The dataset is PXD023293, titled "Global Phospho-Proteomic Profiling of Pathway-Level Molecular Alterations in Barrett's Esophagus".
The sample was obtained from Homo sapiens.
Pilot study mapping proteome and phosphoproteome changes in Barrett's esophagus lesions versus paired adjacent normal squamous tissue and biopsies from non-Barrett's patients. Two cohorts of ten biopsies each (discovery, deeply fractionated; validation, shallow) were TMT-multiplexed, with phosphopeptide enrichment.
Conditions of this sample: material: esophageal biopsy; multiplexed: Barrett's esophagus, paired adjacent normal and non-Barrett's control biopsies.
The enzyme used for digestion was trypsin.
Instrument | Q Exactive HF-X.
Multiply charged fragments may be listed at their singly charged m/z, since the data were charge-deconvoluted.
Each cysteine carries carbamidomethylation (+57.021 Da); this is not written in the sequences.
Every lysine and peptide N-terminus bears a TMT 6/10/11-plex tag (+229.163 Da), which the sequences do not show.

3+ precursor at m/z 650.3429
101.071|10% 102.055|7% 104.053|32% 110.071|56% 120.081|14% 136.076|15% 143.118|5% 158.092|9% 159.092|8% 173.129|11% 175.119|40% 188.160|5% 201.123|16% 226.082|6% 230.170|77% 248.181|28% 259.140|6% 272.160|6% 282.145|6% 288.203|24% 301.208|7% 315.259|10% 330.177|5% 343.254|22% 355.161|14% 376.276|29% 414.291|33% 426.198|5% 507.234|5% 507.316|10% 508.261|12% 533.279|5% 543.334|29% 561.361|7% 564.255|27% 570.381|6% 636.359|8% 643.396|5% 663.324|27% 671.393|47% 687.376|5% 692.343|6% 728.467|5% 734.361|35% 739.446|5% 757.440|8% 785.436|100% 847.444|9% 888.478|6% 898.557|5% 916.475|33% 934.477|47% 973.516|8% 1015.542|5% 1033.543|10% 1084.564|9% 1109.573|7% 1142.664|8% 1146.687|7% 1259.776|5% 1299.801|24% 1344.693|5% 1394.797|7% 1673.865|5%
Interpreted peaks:
  175.12 y1 +R
  507.23 y4 +CAT
  564.26 y5 +G
  663.32 y6 +V
  734.36 y7 +A
  847.44 y8 +I
  934.48 y9 +S
  1033.54 y10 +V
  343.25 b1 +I
  414.29 b2 +A
  543.33 b3 +E
  671.39 b4 +Q
  785.44 b5 +N
  916.48 b6 +M
  1015.54 b7 +V
  1673.87 b14
  158.09 y1-NH3
  259.14 y2-NH3
  330.18 y3-NH3
  1084.56 b8-H2O
  315.26 a1
  643.40 a4
  757.44 a5
  888.48 a6
  173.13 SI-CO internal
  201.12 SI internal
  272.16 SIA internal
  101.07 Imm-Q
  102.06 Imm-E
  104.05 Imm-M
  230.17 tag ion
Plausible peptides:
1. IAEQNMVSIAVGCATR (0.99)
Modifications: only the fixed ones | Formula: C78[13C]4H142N23[15N]O26S2 | Precursor mass error: -0.2 ppm | Intensity explained: 66% | Backbone bonds with an ion: 14 of 15 | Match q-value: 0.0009 | Peptide ends: one end was not made by the enzyme | Order not fixed by the main ion series: C13-A14